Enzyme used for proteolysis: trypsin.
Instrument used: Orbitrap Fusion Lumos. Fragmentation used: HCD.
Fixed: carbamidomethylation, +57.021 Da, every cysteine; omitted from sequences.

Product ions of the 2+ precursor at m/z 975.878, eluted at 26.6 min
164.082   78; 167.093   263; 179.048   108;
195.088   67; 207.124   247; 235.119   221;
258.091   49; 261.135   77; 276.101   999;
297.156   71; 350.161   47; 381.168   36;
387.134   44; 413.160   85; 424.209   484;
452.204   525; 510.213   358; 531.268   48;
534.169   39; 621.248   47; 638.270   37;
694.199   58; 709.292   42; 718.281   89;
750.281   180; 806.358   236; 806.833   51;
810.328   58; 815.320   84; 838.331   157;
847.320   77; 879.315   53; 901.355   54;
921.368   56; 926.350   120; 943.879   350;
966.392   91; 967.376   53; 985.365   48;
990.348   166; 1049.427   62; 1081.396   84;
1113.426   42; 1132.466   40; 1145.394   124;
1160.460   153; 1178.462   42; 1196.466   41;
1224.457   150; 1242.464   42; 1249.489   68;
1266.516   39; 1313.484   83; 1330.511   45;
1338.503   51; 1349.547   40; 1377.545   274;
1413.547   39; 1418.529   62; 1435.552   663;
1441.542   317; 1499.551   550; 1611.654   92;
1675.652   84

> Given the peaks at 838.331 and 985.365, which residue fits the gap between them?
The separation is 147.034, consistent with methionine (M) with oxidation at residue mass 147.035.

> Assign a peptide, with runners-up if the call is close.
AWGHPCEM[Oxidation]CPAQPHPC
Estimated confidence: 99%
Lower-ranked matches: -

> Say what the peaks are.
179.048 y1 | 276.101 y2 | 413.160 y3 | 510.213 y4 | 638.270 y5 | 806.358 y7 | 966.392 y8 | 1113.426 y9 | 1499.551 y12 | 750.281 y12++ | 847.320 y14++ | 452.204 b4 | 709.292 b6 | 838.331 b7 | 985.365 b8 | 1145.394 b9 | 1313.484 b11 | 1441.542 b12 | 1675.652 b14 | 258.091 y2-H2O | 621.248 y5-NH3 | 1049.427 y9-CH4SO | 1338.503 y11-CH4SO | 1435.552 y12-CH4SO | 718.281 y12-CH4SO++ | 815.320 y14-CH4SO++ | 921.368 b8-CH4SO | 1081.396 b9-CH4SO | 1249.489 b11-CH4SO | 1377.545 b12-CH4SO | 1611.654 b14-CH4SO | 424.209 a4 | 1413.547 a12 | 943.879 parent-CH4SO++ | 167.093 GH-CO internal | 195.088 GH internal | 207.124 HP-CO internal | 235.119 HP internal | 297.156 PAQ internal | 381.168 WGH internal | 387.134 PCE internal | 531.268 PAQPH internal | 534.169 PCEM[Oxidation] internal | 694.199 PCEM[Oxidation]C internal

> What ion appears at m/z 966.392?
The m/z 966.392 peak is y8, meaning the last 8 residues (CPAQPHPC), charge 1+.

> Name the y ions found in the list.
y1, y2, y3, y4, y5, y7, y8, y9, y12 and y14.